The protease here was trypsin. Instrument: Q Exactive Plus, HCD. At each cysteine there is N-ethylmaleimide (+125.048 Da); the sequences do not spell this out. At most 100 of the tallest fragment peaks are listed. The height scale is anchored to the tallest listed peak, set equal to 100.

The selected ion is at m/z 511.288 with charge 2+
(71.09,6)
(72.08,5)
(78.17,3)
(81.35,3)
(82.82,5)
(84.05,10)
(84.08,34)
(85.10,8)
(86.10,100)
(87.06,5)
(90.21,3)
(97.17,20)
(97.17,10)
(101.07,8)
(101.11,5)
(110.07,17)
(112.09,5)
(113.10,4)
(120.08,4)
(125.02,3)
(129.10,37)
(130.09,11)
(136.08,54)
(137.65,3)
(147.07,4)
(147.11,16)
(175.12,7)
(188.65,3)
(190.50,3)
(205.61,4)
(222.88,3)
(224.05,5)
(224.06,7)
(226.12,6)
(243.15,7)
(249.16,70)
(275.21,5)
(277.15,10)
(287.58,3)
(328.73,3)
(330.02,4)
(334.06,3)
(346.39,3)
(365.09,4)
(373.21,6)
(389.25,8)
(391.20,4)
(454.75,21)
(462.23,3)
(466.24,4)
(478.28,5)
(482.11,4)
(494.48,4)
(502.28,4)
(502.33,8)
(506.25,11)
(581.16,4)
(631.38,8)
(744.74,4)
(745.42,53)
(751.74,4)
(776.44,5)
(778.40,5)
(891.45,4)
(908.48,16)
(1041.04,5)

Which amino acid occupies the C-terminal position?
K, lysine.

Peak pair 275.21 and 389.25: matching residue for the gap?
The peaks are 114.04 apart, matching asparagine (N) with residue mass 114.04.

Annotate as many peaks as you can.
imm L/I: 86.10
a2: 249.16
imm Y: 136.08
y6: 745.42
y1-H2O: 129.10
imm K-NH3: 84.08
y7(2+): 454.75
y1: 147.11
y7: 908.48
y1-NH3: 130.09
b2: 277.15
imm E-H2O: 84.05
y3: 389.25
y5: 631.38
y4: 502.33
int NK: 243.15
y6(2+): 373.21
imm N: 87.06
imm K: 101.11
y2: 275.21
b3: 391.20
p-H2O(2+): 502.28

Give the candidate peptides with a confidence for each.
LYNEINKK, 99%

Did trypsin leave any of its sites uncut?
The peptide has 1, after K7.